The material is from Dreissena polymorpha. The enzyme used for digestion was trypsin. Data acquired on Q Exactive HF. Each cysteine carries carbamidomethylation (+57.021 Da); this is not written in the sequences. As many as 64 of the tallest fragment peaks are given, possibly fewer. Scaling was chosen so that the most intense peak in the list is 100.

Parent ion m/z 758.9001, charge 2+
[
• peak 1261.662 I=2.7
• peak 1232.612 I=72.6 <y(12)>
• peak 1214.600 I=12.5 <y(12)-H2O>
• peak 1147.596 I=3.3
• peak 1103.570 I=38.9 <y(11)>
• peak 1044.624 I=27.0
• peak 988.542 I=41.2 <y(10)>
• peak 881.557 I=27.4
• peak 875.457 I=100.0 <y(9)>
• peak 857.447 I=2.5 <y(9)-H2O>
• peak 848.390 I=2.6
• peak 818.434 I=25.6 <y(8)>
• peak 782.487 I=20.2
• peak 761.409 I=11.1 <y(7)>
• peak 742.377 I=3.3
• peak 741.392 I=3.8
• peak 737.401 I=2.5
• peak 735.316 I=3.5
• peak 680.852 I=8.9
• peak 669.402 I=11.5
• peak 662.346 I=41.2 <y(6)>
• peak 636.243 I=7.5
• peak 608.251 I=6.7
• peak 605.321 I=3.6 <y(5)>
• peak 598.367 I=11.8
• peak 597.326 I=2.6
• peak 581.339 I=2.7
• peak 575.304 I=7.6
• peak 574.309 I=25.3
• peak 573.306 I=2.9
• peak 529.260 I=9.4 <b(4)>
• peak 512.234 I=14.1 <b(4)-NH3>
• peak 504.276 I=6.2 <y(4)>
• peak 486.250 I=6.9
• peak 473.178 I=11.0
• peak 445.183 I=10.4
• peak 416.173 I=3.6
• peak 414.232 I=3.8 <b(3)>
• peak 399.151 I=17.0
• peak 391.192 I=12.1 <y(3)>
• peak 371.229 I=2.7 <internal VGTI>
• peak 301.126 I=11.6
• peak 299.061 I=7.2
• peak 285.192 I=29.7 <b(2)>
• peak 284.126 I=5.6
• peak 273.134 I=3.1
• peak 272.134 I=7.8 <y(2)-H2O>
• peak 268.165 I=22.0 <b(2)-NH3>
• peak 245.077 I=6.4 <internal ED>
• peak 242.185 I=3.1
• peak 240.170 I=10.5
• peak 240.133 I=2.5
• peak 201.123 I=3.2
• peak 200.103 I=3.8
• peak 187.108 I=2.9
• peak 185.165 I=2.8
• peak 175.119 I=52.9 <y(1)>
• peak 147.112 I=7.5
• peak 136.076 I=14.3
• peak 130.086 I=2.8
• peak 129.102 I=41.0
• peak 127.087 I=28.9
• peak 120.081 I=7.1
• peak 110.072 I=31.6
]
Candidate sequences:
  IK[+43.0058]EDLGGVGTITDR: medium, 80%
  [+43.0058]-IKEDLGGVGTITDR: very low, 10%
Neutral mass: 1515.786 Da